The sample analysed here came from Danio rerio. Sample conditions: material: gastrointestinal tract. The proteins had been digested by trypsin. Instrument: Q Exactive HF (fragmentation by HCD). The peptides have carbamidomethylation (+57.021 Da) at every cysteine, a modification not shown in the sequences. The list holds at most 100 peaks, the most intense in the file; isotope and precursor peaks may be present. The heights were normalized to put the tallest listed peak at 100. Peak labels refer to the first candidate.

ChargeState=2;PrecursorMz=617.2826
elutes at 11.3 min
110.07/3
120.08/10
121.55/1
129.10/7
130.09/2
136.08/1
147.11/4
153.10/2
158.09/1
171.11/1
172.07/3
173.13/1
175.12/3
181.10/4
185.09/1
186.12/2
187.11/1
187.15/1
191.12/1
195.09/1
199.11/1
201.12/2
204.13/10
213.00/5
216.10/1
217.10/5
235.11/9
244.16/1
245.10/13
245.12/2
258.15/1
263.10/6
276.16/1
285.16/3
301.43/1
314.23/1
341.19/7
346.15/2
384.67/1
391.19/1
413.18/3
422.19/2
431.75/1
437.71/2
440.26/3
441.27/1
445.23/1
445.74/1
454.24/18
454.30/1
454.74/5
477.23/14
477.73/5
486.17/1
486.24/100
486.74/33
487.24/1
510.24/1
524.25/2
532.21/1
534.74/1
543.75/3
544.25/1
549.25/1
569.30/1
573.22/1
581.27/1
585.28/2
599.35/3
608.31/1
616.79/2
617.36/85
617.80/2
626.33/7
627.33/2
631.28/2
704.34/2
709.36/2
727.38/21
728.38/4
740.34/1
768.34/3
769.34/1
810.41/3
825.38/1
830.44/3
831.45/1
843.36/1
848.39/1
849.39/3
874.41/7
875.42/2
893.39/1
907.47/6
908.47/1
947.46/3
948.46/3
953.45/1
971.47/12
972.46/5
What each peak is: 147.11 is y1 +K | 204.13 is y2 +G | 341.19 is y3 +H | 440.26 is y4 +V | 285.16 is y5 2+ +E | 626.33 is y6 +G | 727.38 is y7 +T | 874.41 is y8 +M[Oxidation] | 437.71 is y8 2+ | 971.47 is y9 +P | 486.24 is y9 2+ | 543.75 is y10 2+ +D | 263.10 is b2 +FD | 893.39 is b8 | 129.10 is y1-H2O | 130.09 is y1-NH3 | 186.12 is y2-H2O | 187.11 is y2-NH3 | 709.36 is y7-H2O | 810.41 is y8-CH4SO | 907.47 is y9-CH4SO | 953.45 is y9-H2O | 454.24 is y9-CH4SO 2+ | 477.23 is y9-H2O 2+ | 534.74 is y10-H2O 2+ | 245.10 is b2-H2O | 235.11 is a2 | 585.28 is precursor-CH4SO 2+ | 195.09 is int(HG) | 346.15 is int(PM[Oxidation]T) | 532.21 is int(PM[Oxidation]TGE) | 110.07 is imm. H | 120.08 is imm. F | 441.27 is y4 M+1 | 454.74 is y9-CH4SO 2+ M+1 | 477.73 is y9-H2O 2+ M+1 | 486.74 is y9 2+ M+1 | 487.24 is y9 2+ M+2 | 544.25 is y10 2+ M+1 | 627.33 is y6 M+1 | 728.38 is y7 M+1 | 908.47 is y9-CH4SO M+1 | 972.46 is y9 M+1
Top hit: FDPM[Oxidation]TGEVHGK
Reliability: 99%
Other candidates: none
Calculated mass: 1232.5496 Da; Share of listed intensity explained: 65%; Cleavages seen: 10 of 10; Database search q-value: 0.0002; Measured neutral mass: 1232.551 Da; Residues whose order the peaks leave open: none